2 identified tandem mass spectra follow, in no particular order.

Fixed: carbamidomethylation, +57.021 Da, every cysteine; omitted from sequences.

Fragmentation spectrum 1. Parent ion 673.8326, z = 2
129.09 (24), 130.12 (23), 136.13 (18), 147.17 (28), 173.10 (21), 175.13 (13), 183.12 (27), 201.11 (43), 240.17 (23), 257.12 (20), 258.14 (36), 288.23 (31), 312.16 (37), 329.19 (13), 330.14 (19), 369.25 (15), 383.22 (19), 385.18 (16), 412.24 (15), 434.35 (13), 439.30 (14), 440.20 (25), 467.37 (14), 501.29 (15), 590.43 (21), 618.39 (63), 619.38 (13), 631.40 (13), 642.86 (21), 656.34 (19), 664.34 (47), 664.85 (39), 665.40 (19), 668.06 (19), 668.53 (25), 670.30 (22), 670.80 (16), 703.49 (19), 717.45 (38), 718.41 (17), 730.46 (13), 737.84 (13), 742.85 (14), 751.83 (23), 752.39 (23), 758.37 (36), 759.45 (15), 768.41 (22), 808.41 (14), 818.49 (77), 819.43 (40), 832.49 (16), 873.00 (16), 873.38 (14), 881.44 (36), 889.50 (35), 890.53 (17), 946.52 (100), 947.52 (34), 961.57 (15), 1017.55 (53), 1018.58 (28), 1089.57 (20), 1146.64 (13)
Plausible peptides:
- EAEAGATVTNDLR - 0.99
Annotated peaks: y9+ 946.52, y7+ 818.49, y5+ 618.39, y10+ 1017.55, precursor-H2O++ 664.34, b2+ 201.11, y7+ iso1 819.43, y6+ 717.45, b3-H2O+ 312.16, y8+ 889.50, y9+ iso1 947.52, y2+ 288.23, y10+ iso1 1018.58, b2-H2O+ 183.12, b5-H2O+ 440.20, a2+ 173.10, b3+ 330.14, b4-H2O+ 383.22, y8+ iso1 890.53, y6+ iso1 718.41, a6+ 501.29, y5+ iso1 619.38, y1+ 175.13, y11+ 1146.64

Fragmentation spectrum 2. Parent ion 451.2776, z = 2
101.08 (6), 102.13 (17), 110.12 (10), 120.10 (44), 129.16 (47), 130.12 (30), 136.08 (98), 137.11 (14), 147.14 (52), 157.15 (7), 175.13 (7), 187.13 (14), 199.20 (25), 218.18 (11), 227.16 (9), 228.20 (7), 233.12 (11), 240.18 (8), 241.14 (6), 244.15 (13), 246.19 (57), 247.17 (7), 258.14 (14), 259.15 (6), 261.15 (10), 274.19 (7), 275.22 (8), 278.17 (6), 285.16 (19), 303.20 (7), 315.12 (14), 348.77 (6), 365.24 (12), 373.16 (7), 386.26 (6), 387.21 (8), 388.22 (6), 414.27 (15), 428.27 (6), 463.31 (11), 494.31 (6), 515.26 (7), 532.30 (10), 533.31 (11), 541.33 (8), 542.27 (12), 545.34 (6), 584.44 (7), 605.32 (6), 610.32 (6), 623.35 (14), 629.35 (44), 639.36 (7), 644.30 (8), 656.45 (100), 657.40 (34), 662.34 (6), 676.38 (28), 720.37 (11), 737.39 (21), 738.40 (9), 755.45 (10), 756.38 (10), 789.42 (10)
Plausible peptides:
- RAVTLDVK - 0.90
- TALQNKVK - 0.05
The fragments do not clearly separate these candidates.
Annotated peaks (first sequence): b6+ 656.45, y2+ 246.19, y1+ 147.14, a1+ 129.16, b6+ iso1 657.40, b7-H2O+ 737.39, b7+ 755.45, b5+ 541.33, b6-NH3+ 639.36, b4+ 428.27

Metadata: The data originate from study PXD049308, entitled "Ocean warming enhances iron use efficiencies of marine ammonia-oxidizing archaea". The sample was taken from Nitrosopumilus maritimus SCM1. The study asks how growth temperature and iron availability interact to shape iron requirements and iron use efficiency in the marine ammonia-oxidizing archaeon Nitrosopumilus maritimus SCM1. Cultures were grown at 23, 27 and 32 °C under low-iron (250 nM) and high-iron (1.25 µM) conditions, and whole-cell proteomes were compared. Mid-exponential cells; proteins extracted by modified bead-beating method, trypsin digested; LC-MS/MS on Dionex nanoLC coupled to Thermo Orbitrap Fusion. Conditions of this sample: strain: SCM1; material: whole cells; medium: trace metal clean medium with 1 mM ammonia. enzyme=trypsin. Instrument for these spectra: Orbitrap Fusion. Fragment tolerance: 0.5 m/z.